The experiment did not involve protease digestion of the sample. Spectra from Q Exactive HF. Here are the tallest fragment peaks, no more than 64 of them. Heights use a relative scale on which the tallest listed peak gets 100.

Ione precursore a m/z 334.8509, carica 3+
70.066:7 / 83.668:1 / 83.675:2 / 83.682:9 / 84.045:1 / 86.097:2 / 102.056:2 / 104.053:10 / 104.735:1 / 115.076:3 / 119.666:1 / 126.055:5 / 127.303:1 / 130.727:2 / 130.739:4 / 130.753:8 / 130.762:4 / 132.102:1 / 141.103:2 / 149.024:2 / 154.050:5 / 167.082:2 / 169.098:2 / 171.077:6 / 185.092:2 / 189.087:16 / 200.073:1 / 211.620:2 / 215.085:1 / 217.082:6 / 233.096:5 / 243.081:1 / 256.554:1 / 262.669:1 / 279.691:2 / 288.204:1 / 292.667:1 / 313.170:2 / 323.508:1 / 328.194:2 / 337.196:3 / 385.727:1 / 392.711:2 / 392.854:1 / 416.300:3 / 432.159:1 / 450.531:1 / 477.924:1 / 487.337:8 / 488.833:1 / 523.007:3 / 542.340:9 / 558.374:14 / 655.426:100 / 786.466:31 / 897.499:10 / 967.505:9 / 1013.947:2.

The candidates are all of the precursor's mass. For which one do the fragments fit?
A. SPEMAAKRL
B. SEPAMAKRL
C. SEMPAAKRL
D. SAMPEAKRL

It's C: SEMPAAKRL. The b and y ion matches total 7 for A, 6 for B, 9 for C and 4 for D.

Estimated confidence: confident
Explained peaks: 70.066 is P immonium, 84.045 is E-H2O immonium, 86.097 is L/I immonium, 102.056 is E immonium, 104.053 is M immonium, 132.102 is y1, 141.103 is internal-PA-CO, 169.098 is internal-PA, 189.087 is a2, 217.082 is b2, 279.691 is y5^2, 288.204 is y2, 416.300 is y3, 487.337 is y4, 558.374 is y5, 655.426 is y6, 786.466 is y7, 897.499 is y8-H2O